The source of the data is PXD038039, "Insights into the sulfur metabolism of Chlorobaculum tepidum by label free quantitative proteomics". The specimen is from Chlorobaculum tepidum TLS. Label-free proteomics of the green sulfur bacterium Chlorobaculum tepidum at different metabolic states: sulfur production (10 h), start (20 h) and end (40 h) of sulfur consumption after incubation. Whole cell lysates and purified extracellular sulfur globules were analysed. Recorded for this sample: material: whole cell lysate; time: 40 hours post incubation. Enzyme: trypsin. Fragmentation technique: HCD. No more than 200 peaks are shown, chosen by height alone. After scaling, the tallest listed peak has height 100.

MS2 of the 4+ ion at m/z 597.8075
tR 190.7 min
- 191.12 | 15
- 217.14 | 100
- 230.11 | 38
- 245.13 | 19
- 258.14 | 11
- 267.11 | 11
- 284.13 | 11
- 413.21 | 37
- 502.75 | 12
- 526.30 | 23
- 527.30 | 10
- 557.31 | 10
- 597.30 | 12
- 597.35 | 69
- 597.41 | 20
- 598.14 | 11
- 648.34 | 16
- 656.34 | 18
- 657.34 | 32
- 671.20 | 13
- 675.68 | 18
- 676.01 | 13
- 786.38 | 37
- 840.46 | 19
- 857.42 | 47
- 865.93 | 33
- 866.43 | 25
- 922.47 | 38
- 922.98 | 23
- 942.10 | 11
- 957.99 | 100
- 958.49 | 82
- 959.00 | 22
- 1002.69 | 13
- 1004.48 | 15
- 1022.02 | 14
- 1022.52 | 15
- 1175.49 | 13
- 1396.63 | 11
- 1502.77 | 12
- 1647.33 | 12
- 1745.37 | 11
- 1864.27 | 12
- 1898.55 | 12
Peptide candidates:
1. IMTQALADRLAEAFAEMLHEK: firm, 99%
Chemical formula: C104H170N28O32S2; Calculated mass: 2387.1977 Da; Explained intensity: 70%; Bonds covered: 12 of 20; Protein match: Methionine synthase (metH, Q8KBD1); Protein positions: 1087-1107
Ion assignments: {"413.21": "y_3", "526.30": "y_4", "657.34": "y_5", "786.38": "y_6", "857.42": "y_7", "1004.48": "y_8", "502.75": "y_8++", "865.93": "y_15++", "922.47": "y_16++", "957.99": "y_17++", "1022.02": "y_18++", "245.13": "b_2", "557.31": "b_10++", "258.14": "y_2-H2O", "648.34": "b_12-H2O++", "217.14": "a_2", "230.11": "int. TQ", "267.11": "int. HE", "527.30": "y_4 13C", "866.43": "y_15++ 13C", "922.98": "y_16++ 13C", "958.49": "y_17++ 13C", "959.00": "y_17++ 13C2", "1022.52": "y_18++ 13C"}